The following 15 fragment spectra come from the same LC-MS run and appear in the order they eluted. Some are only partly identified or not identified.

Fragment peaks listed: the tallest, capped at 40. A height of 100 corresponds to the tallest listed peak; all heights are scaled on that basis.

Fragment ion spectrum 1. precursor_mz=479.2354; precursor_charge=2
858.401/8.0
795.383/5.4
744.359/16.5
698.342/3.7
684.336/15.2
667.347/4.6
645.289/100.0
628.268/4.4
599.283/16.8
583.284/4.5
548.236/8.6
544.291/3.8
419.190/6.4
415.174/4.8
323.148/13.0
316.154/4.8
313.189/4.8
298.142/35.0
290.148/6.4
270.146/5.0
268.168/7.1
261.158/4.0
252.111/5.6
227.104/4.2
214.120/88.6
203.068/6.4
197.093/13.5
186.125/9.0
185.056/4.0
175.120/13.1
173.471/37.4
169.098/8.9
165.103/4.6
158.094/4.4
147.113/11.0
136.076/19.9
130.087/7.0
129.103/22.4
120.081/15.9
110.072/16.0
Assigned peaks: 175.120 is y(1) +R, 290.148 is y(2) +S(fo), 419.190 is y(3) +E, 548.236 is y(4) +E, 645.289 is y(5) +P, 323.148 is y(5)++, 744.359 is y(6) +V, 858.401 is y(7) +N, 214.120 is b(2) +VN, 313.189 is b(3) +V, 158.094 is y(1)-NH3, 628.268 is y(5)-NH3, 197.093 is b(2)-NH3, 186.125 is a(2), 227.104 is int(PE)
Interpretation: VNVPEES(fo)R
How sure: fairly high
Other contenders: none in contention
Cleavages seen: 7 of 7
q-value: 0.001
Organism: Homo sapiens

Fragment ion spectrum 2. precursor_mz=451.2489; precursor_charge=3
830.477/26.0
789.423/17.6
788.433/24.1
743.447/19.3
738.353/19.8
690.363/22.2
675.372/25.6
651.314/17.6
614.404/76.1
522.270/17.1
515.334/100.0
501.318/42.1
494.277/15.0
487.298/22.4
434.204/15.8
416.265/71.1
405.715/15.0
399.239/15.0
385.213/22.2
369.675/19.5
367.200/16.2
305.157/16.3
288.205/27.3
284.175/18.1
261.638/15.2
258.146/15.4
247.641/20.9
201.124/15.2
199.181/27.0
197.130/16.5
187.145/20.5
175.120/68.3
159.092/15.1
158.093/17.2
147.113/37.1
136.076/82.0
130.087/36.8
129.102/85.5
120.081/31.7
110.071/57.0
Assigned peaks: 175.120 is y(1) +R, 288.205 is y(2) +I, 416.265 is y(3) +Q, 515.334 is y(4) +V, 614.404 is y(5) +V, 743.447 is y(6) +E, 830.477 is y(7) +S, 385.213 is b(3) +(fo)-EKV, 522.270 is b(4) +H, 261.638 is b(4)++, 305.157 is b(5)++ +S, 738.353 is b(6) +E, 369.675 is b(6)++, 158.093 is y(1)-NH3, 399.239 is y(3)-NH3, 367.200 is b(3)-H2O, 258.146 is a(2), 494.277 is a(4), 110.071 is immonium H
Interpretation: (fo)-EKVHSEVVQIR
How sure: low
Other contenders: none in contention

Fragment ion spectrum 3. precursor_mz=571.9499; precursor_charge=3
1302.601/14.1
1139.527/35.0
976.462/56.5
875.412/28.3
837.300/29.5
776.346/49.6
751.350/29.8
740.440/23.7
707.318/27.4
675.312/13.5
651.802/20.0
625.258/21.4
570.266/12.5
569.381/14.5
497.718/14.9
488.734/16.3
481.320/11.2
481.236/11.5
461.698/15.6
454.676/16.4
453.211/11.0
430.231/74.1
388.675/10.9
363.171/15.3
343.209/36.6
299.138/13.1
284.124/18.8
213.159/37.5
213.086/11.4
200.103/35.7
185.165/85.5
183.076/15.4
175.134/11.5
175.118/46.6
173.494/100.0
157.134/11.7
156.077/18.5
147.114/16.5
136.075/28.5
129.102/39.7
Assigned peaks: 175.118 is y(1) +R, 776.346 is y(6), 388.675 is y(6)++, 875.412 is y(7) +V, 976.462 is y(8) +T, 488.734 is y(8)++, 1139.527 is y(9) +Y, 570.266 is y(9)++, 1302.601 is y(10) +Y, 651.802 is y(10)++, 751.350 is y(12)++ +AQ, 213.159 is b(2) +VL, 707.318 is y(11)-NH3++, 185.165 is a(2), 200.103 is int(AQ), 136.075 is immonium Y
Interpretation: VLAQYYTVTD(-h2o)EHHR
How sure: low
Other contenders: VLAQYYTVT(-h2o)DEHHR (very low); VLAQYYTVTDE(-h2o)HHR (very low)
Same sequence; the site is what is uncertain.
Organism: Homo sapiens

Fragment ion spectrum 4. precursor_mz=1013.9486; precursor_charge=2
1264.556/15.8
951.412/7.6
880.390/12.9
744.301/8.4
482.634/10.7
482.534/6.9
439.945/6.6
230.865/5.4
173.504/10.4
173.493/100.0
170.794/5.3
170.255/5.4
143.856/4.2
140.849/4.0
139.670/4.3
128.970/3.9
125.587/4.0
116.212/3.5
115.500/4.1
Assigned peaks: 880.390 is y(8), 951.412 is y(9) +A, 1264.556 is y(12) +PSE
Interpretation: VASM(ox)AQSAPSEAPSC(cm)SPFGK via the M+1 peak
How sure: low
Other contenders: none in contention

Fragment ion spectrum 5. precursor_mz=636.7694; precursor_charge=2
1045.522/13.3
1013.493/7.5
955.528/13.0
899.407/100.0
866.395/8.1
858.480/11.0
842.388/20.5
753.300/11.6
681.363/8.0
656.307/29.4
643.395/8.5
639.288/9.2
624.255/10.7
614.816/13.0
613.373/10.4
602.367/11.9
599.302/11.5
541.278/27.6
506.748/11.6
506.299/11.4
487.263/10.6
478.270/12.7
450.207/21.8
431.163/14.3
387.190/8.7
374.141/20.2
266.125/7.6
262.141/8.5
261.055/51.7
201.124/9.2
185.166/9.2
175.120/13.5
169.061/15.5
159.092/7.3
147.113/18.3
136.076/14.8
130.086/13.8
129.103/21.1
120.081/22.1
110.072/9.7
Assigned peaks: 147.113 is y(1) +K, 541.278 is y(4) +HQE, 656.307 is y(5) +D, 842.388 is y(6) +W, 899.407 is y(7) +G, 450.207 is y(7)++, 506.748 is y(8)++ +L, 261.055 is b(2) +(fo)-C(cm)A, 374.141 is b(3) +L, 431.163 is b(4) +G, 129.103 is y(1)-H2O, 130.086 is y(1)-NH3, 387.190 is y(3)-NH3, 639.288 is y(5)-NH3, 266.125 is int(HQ), 110.072 is immonium H, 159.092 is immonium W
Interpretation: (fo)-C(cm)ALGWDHQEK
How sure: fairly high
Other contenders: none in contention
Cleavages seen: 6 of 9
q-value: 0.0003
Organism: Homo sapiens

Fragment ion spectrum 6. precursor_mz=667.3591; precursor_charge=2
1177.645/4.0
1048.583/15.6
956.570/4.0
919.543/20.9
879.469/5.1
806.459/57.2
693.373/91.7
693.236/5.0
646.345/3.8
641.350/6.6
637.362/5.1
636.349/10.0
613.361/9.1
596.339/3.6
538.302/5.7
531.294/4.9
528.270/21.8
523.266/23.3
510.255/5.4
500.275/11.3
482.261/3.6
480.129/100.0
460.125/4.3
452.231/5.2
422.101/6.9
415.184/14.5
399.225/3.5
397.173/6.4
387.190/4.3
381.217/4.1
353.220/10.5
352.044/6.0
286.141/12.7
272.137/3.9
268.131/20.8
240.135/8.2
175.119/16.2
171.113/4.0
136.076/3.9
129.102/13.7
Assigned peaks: 175.119 is y(1) +R, 452.231 is y(3) +YN, 523.266 is y(4) +A, 636.349 is y(5) +I, 693.373 is y(6) +G, 806.459 is y(7) +I, 919.543 is y(8) +L, 1048.583 is y(9) +E, 286.141 is b(2) +(fo)-KE, 415.184 is b(3) +E, 528.270 is b(4) +L, 641.350 is b(5) +I, 272.137 is y(2)-NH3, 268.131 is b(2)-H2O, 397.173 is b(3)-H2O, 510.255 is b(4)-H2O, 129.102 is a(1), 387.190 is a(3), 500.275 is a(4), 613.361 is a(5), 171.113 is int(IG), 136.076 is immonium Y
Interpretation: (fo)-KEELIGIAYNR
How sure: medium
Other contenders: K(fo)EELIGIAYNR (very low)
Same sequence; the site is what is uncertain.
Organism: Homo sapiens

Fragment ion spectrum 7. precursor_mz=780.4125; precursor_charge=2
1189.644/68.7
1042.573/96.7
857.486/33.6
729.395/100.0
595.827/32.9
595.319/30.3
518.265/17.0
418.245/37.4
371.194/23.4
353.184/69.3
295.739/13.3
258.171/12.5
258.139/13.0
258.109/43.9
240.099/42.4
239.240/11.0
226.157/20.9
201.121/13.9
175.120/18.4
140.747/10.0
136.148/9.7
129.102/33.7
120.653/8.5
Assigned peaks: 175.120 is y(1) +R, 418.245 is y(4) +TAA, 729.395 is y(7) +PVD, 857.486 is y(8) +K, 1042.573 is y(11) +GGA, 1189.644 is y(12) +F, 595.319 is y(12)++, 258.109 is b(3) +(fo)-AAS, 371.194 is b(4) +I, 518.265 is b(5) +F, 240.099 is b(3)-H2O, 353.184 is b(4)-H2O, 226.157 is int(KP)
Interpretation: (fo)-AASIFGGAKPVDTAAR
How sure: low
Other contenders: none in contention

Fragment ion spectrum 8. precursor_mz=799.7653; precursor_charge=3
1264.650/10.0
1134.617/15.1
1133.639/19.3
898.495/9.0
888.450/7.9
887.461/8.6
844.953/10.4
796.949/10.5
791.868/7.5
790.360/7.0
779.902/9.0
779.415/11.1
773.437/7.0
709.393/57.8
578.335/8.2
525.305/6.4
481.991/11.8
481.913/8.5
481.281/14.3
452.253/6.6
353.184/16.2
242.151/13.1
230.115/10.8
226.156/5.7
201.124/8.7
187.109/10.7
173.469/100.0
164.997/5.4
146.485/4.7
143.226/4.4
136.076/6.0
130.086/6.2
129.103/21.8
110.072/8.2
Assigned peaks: 1133.639 is y(10), 844.953 is y(15)++, 709.393 is b(7), 452.253 is b(9)++ +PP, 1264.650 is b(12) +PYT, 242.151 is y(2)-H2O, 353.184 is int(PSPA), 110.072 is immonium H, 136.076 is immonium Y
Interpretation: GIK(cm)PSPAPPPYTPPTHVLQTQI
How sure: very low
Other contenders: none in contention

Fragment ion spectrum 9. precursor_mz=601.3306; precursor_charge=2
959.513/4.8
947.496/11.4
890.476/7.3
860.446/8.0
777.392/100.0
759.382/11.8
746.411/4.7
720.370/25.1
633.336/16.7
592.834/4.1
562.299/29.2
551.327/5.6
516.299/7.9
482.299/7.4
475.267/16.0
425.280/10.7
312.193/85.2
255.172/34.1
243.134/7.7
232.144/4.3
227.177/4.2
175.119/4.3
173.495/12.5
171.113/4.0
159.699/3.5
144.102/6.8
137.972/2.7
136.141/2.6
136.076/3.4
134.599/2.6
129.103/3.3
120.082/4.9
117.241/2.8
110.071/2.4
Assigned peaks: 175.119 is y(1) +R, 232.144 is y(2) +G, 475.267 is y(5) +GSV, 562.299 is y(6) +S, 633.336 is y(7) +A, 720.370 is y(8) +S, 777.392 is y(9) +G, 890.476 is y(10) +L, 947.496 is y(11) +G, 255.172 is b(2) +(fo)-LL, 312.193 is b(3) +G, 425.280 is b(4) +L, 482.299 is b(5) +G, 759.382 is y(9)-H2O, 551.327 is b(6)-H2O, 227.177 is a(2), 171.113 is int(LG)
Interpretation: (fo)-LLGLGSASGSVGR
How sure: fairly high
Other contenders: none in contention
Cleavages seen: 9 of 12
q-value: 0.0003
Organism: Homo sapiens

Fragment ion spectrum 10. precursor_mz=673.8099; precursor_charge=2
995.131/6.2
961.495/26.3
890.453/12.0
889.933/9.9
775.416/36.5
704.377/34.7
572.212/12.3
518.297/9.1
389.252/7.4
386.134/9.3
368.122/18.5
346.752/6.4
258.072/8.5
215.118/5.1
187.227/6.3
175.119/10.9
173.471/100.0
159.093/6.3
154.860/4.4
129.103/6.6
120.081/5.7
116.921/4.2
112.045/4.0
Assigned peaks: 175.119 is y(1) +R, 389.252 is y(3) +TL, 518.297 is y(4) +E, 704.377 is y(5) +W, 775.416 is y(6) +A, 961.495 is y(7) +W, 258.072 is b(2) +(fo)-ND, 386.134 is b(3) +Q, 572.212 is b(4) +W, 368.122 is b(3)-H2O, 159.093 is immonium W
Interpretation: (fo)-NDQWAWETLR
How sure: fairly high
Other contenders: none in contention
Cleavages seen: 7 of 9
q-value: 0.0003
Organism: Homo sapiens

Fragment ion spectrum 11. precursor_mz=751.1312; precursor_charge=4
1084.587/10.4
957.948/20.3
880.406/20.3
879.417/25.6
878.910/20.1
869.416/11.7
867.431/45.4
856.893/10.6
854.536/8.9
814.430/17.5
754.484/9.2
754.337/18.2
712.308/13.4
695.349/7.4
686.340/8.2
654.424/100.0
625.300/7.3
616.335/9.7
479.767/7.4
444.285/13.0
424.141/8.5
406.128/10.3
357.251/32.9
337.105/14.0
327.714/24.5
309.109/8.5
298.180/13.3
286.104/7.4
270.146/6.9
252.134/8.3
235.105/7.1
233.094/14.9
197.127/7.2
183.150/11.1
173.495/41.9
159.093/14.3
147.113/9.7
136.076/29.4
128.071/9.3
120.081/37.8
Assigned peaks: 147.113 is y(1) +K, 357.251 is y(3) +PL, 444.285 is y(4) +S, 654.424 is y(6) +PL, 327.714 is y(6)++, 854.536 is y(8) +TV, 1084.587 is y(10) +DD, 625.300 is b(5), 754.337 is b(6) +E, 867.431 is b(7) +I, 695.349 is b(13)-H2O++, 197.127 is int(VP), 252.134 is int(PAT-H2O), 270.146 is int(PAT), 298.180 is int(TVP), 120.081 is immonium F
Interpretation: HK(cm)SDVEIPATVTAFSFEDDTVPLSPLK
How sure: very low
Other contenders: none in contention

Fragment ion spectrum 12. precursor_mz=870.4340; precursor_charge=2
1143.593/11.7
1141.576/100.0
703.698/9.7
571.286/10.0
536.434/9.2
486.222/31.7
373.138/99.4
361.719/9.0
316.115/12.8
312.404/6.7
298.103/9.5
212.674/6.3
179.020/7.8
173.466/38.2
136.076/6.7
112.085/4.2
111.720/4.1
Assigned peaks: 1141.576 is y(9), 571.286 is y(9)++, 316.115 is b(3) +(fo)-ESA, 373.138 is b(4) +G, 486.222 is b(5) +L, 298.103 is b(3)-H2O
Interpretation: (fo)-ESAGLIPSPELQEWR
How sure: low
Other contenders: none in contention

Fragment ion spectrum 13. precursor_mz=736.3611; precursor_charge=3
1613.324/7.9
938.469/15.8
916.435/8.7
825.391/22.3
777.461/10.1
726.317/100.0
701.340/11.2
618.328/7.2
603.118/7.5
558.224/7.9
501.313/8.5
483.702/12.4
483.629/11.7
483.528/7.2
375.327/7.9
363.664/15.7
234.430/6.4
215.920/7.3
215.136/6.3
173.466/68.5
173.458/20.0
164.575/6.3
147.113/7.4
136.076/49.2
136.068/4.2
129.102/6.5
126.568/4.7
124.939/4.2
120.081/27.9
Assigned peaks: 147.113 is y(1) +K, 558.224 is y(4) +C(cm)SY, 726.317 is y(6) +PA, 363.664 is y(6)++, 825.391 is y(7) +V, 938.469 is y(8) +L, 215.136 is b(2) +IT, 701.340 is b(6), 129.102 is y(1)-H2O, 120.081 is immonium F, 136.076 is immonium Y
Interpretation: ITEEEVISGFYLVPAC(cm)SYK via the M+1 peak
How sure: fairly high
Other contenders: none in contention
Cleavages seen: 7 of 18
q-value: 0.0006
Organism: Homo sapiens

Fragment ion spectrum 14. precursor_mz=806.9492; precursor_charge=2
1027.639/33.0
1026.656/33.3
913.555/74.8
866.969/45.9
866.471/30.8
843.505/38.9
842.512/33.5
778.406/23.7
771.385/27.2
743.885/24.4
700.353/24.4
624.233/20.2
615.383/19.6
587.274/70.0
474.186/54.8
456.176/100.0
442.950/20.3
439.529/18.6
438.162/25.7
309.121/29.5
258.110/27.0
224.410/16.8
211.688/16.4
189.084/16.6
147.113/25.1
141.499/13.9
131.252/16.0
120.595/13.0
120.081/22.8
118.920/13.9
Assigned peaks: 147.113 is y(1) +K, 615.383 is y(5), 842.512 is y(7) +VQ, 913.555 is y(8) +A, 258.110 is b(2) +(fo)-QT, 474.186 is b(4) +SE, 587.274 is b(5) +I, 700.353 is b(6) +L, 771.385 is b(7) +A, 456.176 is b(4)-H2O
Interpretation: (fo)-QTSEILAVQNLLQK
How sure: fairly high
Other contenders: none in contention
Cleavages seen: 7 of 13
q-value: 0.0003
Organism: Homo sapiens

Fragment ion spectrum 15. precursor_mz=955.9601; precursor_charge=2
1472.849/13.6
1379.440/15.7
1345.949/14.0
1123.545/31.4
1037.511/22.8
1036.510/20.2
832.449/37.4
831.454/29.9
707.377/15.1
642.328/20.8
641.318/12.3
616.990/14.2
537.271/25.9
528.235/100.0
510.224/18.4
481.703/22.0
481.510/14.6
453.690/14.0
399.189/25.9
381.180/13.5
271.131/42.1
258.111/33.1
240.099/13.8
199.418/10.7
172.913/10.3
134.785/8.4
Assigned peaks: 537.271 is y(4), 707.377 is y(6) +GI, 1036.510 is y(10), 1123.545 is y(11) +S, 271.131 is b(2) +(fo)-LE, 399.189 is b(3) +Q, 528.235 is b(4) +E, 641.318 is b(5) +L, 381.180 is b(3)-H2O, 510.224 is b(4)-H2O, 240.099 is int(EQ-H2O), 258.111 is int(EQ), 1037.511 is y(10) isotope
Interpretation: (fo)-LEQELFSGGNTGINFEK
How sure: fairly high
Other contenders: none in contention
Cleavages seen: 8 of 16
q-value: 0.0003

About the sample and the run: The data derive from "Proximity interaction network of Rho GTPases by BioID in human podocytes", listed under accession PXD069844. The sample originates from Homo sapiens. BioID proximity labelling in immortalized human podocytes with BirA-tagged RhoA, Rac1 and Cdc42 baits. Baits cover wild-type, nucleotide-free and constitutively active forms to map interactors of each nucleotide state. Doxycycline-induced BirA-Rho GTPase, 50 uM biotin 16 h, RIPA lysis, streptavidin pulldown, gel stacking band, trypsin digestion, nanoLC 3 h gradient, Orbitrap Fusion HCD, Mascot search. The sample: material: immortalized podocytes, streptavidin pulldown; treatment: BioID bait Rac1; genotype: wild type. The peptides come from proteins digested with trypsin. The measurements were made on Orbitrap Fusion.